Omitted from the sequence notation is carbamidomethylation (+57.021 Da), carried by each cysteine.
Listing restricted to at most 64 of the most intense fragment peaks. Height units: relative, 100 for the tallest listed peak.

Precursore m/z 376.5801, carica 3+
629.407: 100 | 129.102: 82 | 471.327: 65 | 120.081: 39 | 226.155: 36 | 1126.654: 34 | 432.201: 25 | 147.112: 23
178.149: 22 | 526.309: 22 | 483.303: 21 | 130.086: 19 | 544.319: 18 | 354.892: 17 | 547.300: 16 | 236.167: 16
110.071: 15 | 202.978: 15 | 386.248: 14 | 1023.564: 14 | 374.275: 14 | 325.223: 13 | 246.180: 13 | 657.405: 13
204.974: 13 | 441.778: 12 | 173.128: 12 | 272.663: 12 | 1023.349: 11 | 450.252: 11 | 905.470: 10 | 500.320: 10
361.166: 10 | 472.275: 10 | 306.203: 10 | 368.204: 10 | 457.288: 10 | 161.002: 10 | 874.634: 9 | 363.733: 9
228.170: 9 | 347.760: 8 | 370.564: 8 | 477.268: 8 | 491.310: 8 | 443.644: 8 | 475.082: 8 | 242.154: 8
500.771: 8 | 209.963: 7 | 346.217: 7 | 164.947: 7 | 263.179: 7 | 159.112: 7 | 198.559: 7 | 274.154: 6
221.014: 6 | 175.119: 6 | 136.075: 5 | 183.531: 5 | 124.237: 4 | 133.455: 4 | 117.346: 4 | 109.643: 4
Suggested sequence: ATRKSLPKVK [almost certain, 99%]
Modified residues: none
Theoretical neutral mass: 1126.7186 Da
Precursor error: -0.1 ppm
Bond coverage: 6 of 9
Marked peaks: {"y1": 147.112, "y2": 246.180, "y3": 374.275, "y4": 471.327, "y4(2+)": 236.167, "b4": 457.288, "b5": 544.319, "b5(2+)": 272.663, "b6": 657.405, "b8(2+)": 441.778, "b9(2+)": 491.310, "y1-H2O": 129.102, "y1-NH3": 130.086, "y2-H2O": 228.170, "b5-H2O": 526.309, "a6": 629.407, "int(PKV)": 325.223, "int(TRK)": 386.248}

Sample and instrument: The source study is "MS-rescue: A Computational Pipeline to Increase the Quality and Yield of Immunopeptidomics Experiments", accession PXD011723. Sample organism: Homo sapiens. The peptides under study were measured in the absence of a protease digestion step. Recorded on Orbitrap Fusion Lumos.